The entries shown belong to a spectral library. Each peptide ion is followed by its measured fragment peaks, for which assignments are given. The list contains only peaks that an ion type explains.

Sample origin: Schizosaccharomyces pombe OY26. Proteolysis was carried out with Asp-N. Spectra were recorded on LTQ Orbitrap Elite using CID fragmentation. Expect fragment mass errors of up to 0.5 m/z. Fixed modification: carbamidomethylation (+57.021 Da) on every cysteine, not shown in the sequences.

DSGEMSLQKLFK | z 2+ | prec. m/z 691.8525
294.1	202	y2
407.3	220	y3
535.3	263	y4
634.5	999	y11^2+
663.4	478	y5
664.5	188	y5 isotope
776.5	454	y6
777.4	172	y6 isotope
831.4	534	b8-NH3
863.5	944	y7
864.5	272	y7 isotope
976.3	192	b9
994.5	586	y8
995.6	181	y8 isotope
1089.4	294	b10
1090.4	145	b10 isotope
1236.5	235	b11
Confidence in the match: firm

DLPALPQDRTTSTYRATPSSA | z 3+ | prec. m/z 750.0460
361.1	77	y4
510.4	46	b5
668.2	133	y19-H2O^3+
674.1	999	y19^3+
852.3	51	y8
858.5	28	b15^2+
870.1	412	y16^2+
894.1	55	b16^2+
926.5	77	y17^2+
944.7	746	b17^2+
1010.4	101	y19^2+
Confidence in the match: firm